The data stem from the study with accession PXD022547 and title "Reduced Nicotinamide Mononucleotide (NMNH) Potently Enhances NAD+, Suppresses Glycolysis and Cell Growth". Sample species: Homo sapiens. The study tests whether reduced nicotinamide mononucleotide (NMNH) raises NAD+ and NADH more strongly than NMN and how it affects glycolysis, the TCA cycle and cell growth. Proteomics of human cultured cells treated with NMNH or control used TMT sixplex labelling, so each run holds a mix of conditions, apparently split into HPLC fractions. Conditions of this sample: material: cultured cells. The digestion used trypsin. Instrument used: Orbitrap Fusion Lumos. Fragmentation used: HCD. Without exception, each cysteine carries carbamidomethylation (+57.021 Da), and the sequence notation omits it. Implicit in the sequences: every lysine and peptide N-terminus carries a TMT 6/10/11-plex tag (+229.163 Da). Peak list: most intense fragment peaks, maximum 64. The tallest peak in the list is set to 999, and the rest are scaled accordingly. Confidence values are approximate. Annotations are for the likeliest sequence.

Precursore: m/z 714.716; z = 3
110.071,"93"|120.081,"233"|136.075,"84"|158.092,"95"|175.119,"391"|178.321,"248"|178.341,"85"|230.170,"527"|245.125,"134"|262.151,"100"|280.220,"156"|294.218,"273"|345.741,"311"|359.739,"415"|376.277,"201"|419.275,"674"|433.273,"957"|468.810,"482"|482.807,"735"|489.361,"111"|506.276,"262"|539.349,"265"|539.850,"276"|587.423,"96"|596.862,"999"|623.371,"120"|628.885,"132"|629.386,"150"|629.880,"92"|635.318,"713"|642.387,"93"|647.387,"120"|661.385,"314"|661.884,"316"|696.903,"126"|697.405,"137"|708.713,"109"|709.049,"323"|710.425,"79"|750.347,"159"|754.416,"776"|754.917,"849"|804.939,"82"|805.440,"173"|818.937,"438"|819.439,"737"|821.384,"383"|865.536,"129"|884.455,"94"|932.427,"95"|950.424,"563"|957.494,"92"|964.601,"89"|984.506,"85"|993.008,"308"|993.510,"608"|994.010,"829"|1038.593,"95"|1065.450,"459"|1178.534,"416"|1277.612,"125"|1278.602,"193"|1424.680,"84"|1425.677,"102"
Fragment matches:
y1 +R	175.119
y2 +S	262.151
y4 +ML	506.276
y5 +E	635.318
y6 +D	750.347
y7 +A	821.384
y8 +E	950.424
y9 +D	1065.450
y10 +L	1178.534
y11 +V	1277.612
y12 +F	1424.680
b1 +K	587.423
b1^2	294.218
b2^2 +M	359.739
b3 +F	865.536
b3^2	433.273
b4 +V	964.601
b4^2	482.807
b5^2 +L	539.349
b6^2 +D	596.862
b7^2 +E	661.385
b8^2 +A	696.903
b9^2 +D	754.416
b10^2 +E	818.937
b11^2 +M	884.455
b13^2 +LS	984.506
y1-17	158.092
y2-17	245.125
p-18^3	708.713
p-17^3	709.049
immonium F	120.081
intact tag	230.170
b5^2+i	539.850
b7^2+i	661.884
b8^2+i	697.405
b9^2+i	754.917
b10^2+i	819.439
y12+i	1425.677
Best match: KMFVLDEADEMLSR, very strong
Mods: only the fixed ones
Theoretical neutral mass: 2141.1266 Da
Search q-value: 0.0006
Specificity: one end was not made by the enzyme